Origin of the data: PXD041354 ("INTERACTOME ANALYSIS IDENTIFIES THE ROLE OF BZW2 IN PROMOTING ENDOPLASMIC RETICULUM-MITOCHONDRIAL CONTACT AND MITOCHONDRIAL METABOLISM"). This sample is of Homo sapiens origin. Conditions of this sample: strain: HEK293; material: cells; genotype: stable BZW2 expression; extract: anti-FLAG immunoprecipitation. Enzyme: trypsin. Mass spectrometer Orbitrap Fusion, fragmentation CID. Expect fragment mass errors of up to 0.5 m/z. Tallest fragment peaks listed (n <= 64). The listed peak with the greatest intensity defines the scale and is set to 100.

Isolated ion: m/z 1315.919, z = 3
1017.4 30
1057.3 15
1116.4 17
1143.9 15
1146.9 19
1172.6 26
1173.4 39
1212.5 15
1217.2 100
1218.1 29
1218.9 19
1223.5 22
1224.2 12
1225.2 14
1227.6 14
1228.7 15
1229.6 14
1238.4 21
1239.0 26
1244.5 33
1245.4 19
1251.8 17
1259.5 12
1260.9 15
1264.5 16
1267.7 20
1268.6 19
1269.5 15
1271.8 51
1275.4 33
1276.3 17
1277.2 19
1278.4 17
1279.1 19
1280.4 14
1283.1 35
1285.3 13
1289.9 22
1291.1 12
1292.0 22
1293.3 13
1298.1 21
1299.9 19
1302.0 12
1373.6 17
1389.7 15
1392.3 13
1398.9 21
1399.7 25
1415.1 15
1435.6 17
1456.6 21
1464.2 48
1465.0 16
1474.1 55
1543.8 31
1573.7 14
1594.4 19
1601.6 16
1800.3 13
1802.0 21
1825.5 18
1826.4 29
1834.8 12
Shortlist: unassigned
Precursor neutral mass: 3944.735 Da